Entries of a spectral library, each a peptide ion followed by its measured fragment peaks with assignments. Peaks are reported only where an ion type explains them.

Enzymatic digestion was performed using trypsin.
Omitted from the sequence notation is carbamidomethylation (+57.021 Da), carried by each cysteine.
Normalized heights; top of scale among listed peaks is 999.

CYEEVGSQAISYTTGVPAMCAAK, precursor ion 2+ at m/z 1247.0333
169.100,56 int(PA)
218.156,72 y2
259.094,116 int(EE)
265.117,49 int(YT)
289.192,68 y3
293.119,83 int(YE)
296.110,607 a2
300.138,134 int(PAM)
303.118,85 int(CAA)
324.107,217 b2
344.163,86 int(GSQA)
358.163,73 int(EEV)
363.121,122 int(AMC)
364.187,46 int(ISY)
422.160,95 int(YEE)
449.222,173 y4
453.142,388 b3
531.200,104 int(PAMCA)
564.177,79 b4-H2O
580.250,113 y5
582.192,123 b4
681.271,47 b5
748.337,999 y7
904.414,58 y9
1005.468,47 y10
1006.375,48 b9-H2O
1356.610,66 y13
Match probability: 0.99

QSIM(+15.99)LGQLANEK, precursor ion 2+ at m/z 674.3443
276.155,836 y2
311.171,832 b3-H2O
373.176,666 y3-NH3
458.204,544 b4-H2O
459.189,666 b4-NH3
461.247,836 y4
556.298,423 y5-H2O
574.304,544 y5
702.370,500 y6
756.371,666 b7-H2O
759.383,832 y7
872.469,378 y8
955.518,999 y9-CH4SO
1019.506,333 y9
1068.600,333 y10-CH4SO
Match probability: 0.99

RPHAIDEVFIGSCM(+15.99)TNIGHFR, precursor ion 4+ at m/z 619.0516
120.081,352 immonium F
195.086,223 int(GH)
235.121,314 int(PH)
237.141,215 b2-NH3
254.158,213 b2
305.165,175 y2-NH3
322.190,708 y2
373.218,202 b3-H2O
391.221,511 b3
410.212,332 b7²⁺
434.257,314 a4
462.259,437 b4
499.245,279 y4-NH3
516.266,634 y4
575.340,488 b5
629.350,355 y5
672.347,219 b18³⁺
673.359,272 b6-NH3
690.354,822 b6
726.379,245 y6-NH3
743.391,530 y6
791.419,663 a7
819.392,704 y14-NH3²⁺
819.414,999 b7
844.449,317 y7
918.456,561 b8
1065.553,388 b9
1231.571,279 y11-CH4SO
Match probability: 0.99

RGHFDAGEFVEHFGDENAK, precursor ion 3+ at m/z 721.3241
129.105,202 y1-H2O
130.092,316 y1-NH3
147.118,272 y1
177.106,269 int(FG-CO)
205.102,416 int(FG)
218.156,169 y2
285.140,337 int(HF)
307.147,272 b5²⁺
315.169,269 y3-NH3
332.206,459 y3
334.142,337 b6-NH3²⁺
351.195,269 b3
371.185,202 b7²⁺
435.710,288 b8²⁺
596.258,340 b5-NH3
613.280,999 b5
633.279,370 y6
684.324,202 b6
780.341,336 y7
842.379,380 b15-H2O²⁺
842.400,407 a8
853.333,236 b8-NH3
870.389,760 b8
917.403,235 y8
1017.426,679 b9
1028.456,187 y9-H2O
1046.469,202 y9
1116.496,279 b10
1217.586,340 a11
1245.590,303 b11
Match probability: 0.99

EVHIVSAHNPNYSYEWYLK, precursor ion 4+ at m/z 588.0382
147.118,157 y1
242.191,130 y2-H2O
260.198,363 y2
348.168,953 b3-H2O
350.220,148 int(VHI)
366.176,999 b3
395.207,131 int(VSAH)
423.269,280 y3
461.250,234 b4-H2O
479.191,318 int(YEW)
479.263,335 b4
494.248,206 b9²⁺
560.329,149 b5-H2O
578.318,149 b5
609.331,356 y4
647.342,223 b6-H2O
718.386,358 b7-H2O
738.383,215 y5
855.451,169 b8-H2O
873.470,120 b8
901.458,130 y6
969.493,314 b9-H2O
987.473,278 b9
Match probability: 0.99

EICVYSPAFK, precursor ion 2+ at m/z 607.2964
130.090,127 y1-NH3
147.117,200 y1
215.143,999 a2
225.126,272 b2-H2O
238.119,111 int(SPA-H2O)
243.137,103 b2
256.133,320 int(SPA)
276.175,144 y2-H2O
294.179,479 y2
316.167,240 int(PAF)
365.211,88 y3
385.154,280 b3-H2O
419.193,142 int(YSPA)
462.280,792 y4
531.302,78 y5-H2O
549.312,257 y5
712.355,687 y6
811.418,320 y7
971.464,95 y8
Match probability: 0.99